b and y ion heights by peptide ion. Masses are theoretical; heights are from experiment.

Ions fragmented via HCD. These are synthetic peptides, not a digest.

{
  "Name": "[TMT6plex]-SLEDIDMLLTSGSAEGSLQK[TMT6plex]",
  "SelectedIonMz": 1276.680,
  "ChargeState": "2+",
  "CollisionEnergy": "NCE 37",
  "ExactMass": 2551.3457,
  "peaks": [[317.202, 24, "b1"], [376.276, 45, "y1"], [430.286, 13, "b2"], [504.334, 28, "y2"], [559.329, 20, "b3"], [617.418, 15, "y3"], [674.356, 100, "b4"], [704.450, 10, "y4"], [761.472, 29, "y5"], [787.440, 14, "b5"], [890.514, 13, "y6"], [902.467, 87, "b6"], [961.552, 9, "y7"], [1033.507, 32, "b7"], [1048.584, 6, "y8"], [1105.605, 13, "y9"], [1118.583, 6, "y19++"], [1146.591, 30, "b8"], [1192.637, 13, "y10"], [1259.675, 13, "b9"], [1293.685, 10, "y11"], [1406.769, 9, "y12"], [1650.893, 6, "y14"]]
}

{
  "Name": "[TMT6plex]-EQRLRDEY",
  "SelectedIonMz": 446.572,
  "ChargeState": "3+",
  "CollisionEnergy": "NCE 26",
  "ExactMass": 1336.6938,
  "peaks": [[182.081, 25, "y1"], [359.213, 88, "b1"], [490.251, 100, "y7++"]]
}

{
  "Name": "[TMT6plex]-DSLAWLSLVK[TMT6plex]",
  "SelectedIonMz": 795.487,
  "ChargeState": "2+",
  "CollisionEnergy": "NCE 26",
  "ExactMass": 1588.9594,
  "peaks": [[345.197, 45, "b1"], [376.276, 100, "y1"], [432.229, 23, "b2"], [475.344, 49, "y2"], [545.313, 53, "b3"], [588.428, 24, "y3"], [616.350, 89, "b4"], [675.460, 96, "y4"], [788.544, 75, "y5"], [802.430, 75, "b5"], [915.514, 76, "b6"], [974.624, 64, "y6"], [1002.546, 34, "b7"], [1045.661, 52, "y7"], [1115.630, 32, "b8"], [1158.745, 13, "y8"], [1214.698, 59, "b9"], [1245.777, 34, "y9"]]
}

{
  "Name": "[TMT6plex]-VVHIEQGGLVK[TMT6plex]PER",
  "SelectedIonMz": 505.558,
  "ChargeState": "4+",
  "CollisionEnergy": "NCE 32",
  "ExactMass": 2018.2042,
  "peaks": [[175.119, 11, "y1"], [283.187, 66, "b3++"], [329.239, 5, "b1"], [339.729, 17, "b4++"], [379.740, 6, "y4++"], [401.214, 8, "y3"], [404.250, 40, "b5++"], [404.914, 1, "y9+++"], [428.307, 37, "b2"], [429.274, 5, "y5++"], [468.279, 16, "b6++"], [485.622, 4, "y11+++"], [485.816, 3, "y6++"], [496.790, 7, "b7++"], [514.327, 12, "y7++"], [525.301, 5, "b8++"], [531.309, 4, "y12+++"], [540.340, 9, "b11+++"], [542.837, 68, "y8++"], [565.366, 83, "b3"], [581.843, 3, "b9++"], [606.867, 88, "y9++"], [615.705, 4, "b13+++"], [631.377, 1, "b10++"], [671.388, 100, "y10++"], [678.450, 5, "b4"], [727.930, 17, "y11++"], [758.472, 2, "y4"], [807.493, 5, "b5"]]
}

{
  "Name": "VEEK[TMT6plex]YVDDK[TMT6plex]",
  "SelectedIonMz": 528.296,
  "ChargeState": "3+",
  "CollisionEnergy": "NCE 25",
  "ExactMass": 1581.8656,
  "peaks": [[229.118, 15, "b2"], [353.203, 2, "y4++"], [358.161, 3, "b3"], [358.213, 20, "b4++"], [376.276, 11, "y1"], [434.734, 1, "y5++"], [439.745, 23, "b5++"], [489.279, 15, "b6++"], [491.303, 15, "y2"], [546.792, 3, "b7++"], [606.330, 100, "y3"], [613.363, 12, "y6++"], [677.885, 22, "y7++"], [705.398, 27, "y4"], [715.419, 10, "b4"], [742.406, 5, "y8++"], [868.461, 9, "y5"], [878.482, 8, "b5"]]
}

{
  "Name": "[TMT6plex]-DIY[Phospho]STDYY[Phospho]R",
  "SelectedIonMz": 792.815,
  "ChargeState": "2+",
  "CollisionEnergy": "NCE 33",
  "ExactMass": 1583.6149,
  "peaks": [[175.119, 48, "y1"], [345.197, 59, "b1"], [418.149, 15, "y2"], [458.281, 25, "b2"], [564.178, 7, "y7++"], [581.212, 100, "y3"], [696.239, 9, "y4"], [701.311, 22, "b3"], [788.343, 8, "b4"], [797.287, 5, "y5"], [884.319, 14, "y6"], [889.391, 9, "b5"], [1004.418, 76, "b6"], [1127.348, 11, "y7"], [1167.481, 15, "b7"], [1240.432, 22, "y8"], [1410.510, 13, "b8"]]
}

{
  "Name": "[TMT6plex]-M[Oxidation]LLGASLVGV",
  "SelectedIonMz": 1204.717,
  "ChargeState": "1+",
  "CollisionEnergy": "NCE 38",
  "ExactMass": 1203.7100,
  "peaks": [[175.108, 3, "y2"], [274.176, 5, "y3"], [377.206, 100, "b1"], [474.292, 10, "y5"], [490.290, 62, "b2"], [603.374, 32, "b3"], [660.395, 33, "b4"], [731.432, 28, "b5"], [818.464, 40, "b6"], [931.548, 11, "b7"], [1030.617, 3, "b8"]]
}

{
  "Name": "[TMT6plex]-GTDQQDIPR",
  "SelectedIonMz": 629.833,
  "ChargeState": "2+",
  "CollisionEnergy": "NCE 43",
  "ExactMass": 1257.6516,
  "peaks": [[175.119, 53, "y1"], [272.172, 57, "y2"], [287.192, 9, "b1"], [385.256, 100, "y3"], [388.239, 12, "b2"], [500.283, 4, "y4"], [503.266, 77, "b3"], [628.341, 4, "y5"], [631.325, 23, "b4"], [756.400, 31, "y6"], [759.383, 9, "b5"], [871.427, 4, "y7"], [874.410, 88, "b6"], [972.474, 2, "y8"], [987.494, 5, "b7"]]
}

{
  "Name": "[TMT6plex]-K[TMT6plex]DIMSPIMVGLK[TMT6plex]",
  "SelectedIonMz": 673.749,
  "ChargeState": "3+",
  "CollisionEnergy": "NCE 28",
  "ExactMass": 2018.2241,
  "peaks": [[294.218, 1, "b1++"], [323.228, 2, "y4++"], [351.731, 43, "b2++"], [376.276, 24, "y1"], [388.749, 3, "y5++"], [408.273, 15, "b3++"], [473.793, 26, "b4++"], [489.360, 15, "y2"], [493.817, 15, "y7++"], [517.309, 52, "b5++"], [537.333, 4, "y8++"], [546.381, 81, "y3"], [565.836, 9, "b6++"], [622.378, 91, "b7++"], [645.450, 42, "y4"], [687.898, 100, "b8++"], [702.455, 2, "b2"], [737.432, 58, "b9++"], [765.943, 18, "b10++"], [776.490, 29, "y5"], [815.539, 1, "b3"], [822.485, 7, "b11++"], [889.574, 5, "y6"], [946.580, 4, "b4"], [986.627, 12, "y7"], [1033.612, 6, "b5"], [1073.659, 4, "y8"], [1204.699, 2, "y9"], [1243.748, 2, "b7"], [1317.784, 3, "y10"], [1374.789, 2, "b8"]]
}

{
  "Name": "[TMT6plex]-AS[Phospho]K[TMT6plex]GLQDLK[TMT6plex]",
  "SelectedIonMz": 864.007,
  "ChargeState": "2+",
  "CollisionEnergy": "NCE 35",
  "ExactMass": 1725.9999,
  "peaks": [[301.207, 14, "b1"], [376.276, 47, "y1"], [489.360, 100, "y2"], [604.387, 11, "y3"], [619.831, 5, "b7++"], [630.408, 16, "y7++"], [732.445, 8, "y4"], [845.529, 3, "y5"], [902.551, 16, "y6"], [1238.655, 3, "b7"], [1259.809, 7, "y7"]]
}

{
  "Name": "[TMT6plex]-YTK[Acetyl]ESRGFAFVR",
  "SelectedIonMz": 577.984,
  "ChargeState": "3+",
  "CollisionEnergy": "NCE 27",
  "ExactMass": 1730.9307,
  "peaks": [[175.119, 36, "y1"], [274.187, 2, "y2"], [332.697, 2, "b3++"], [393.234, 4, "b1"], [397.218, 2, "b4++"], [421.256, 3, "y3"], [470.262, 100, "y8++"], [492.293, 5, "y4"], [494.281, 2, "b2"], [518.785, 12, "b6++"], [547.296, 2, "b7++"], [620.830, 3, "b8++"], [639.361, 4, "y5"], [656.348, 13, "b9++"], [664.387, 6, "b3"], [670.359, 3, "y11++"], [696.383, 14, "y6"], [729.883, 28, "b10++"], [779.417, 25, "b11++"], [793.429, 36, "b4"], [880.461, 1, "b5"]]
}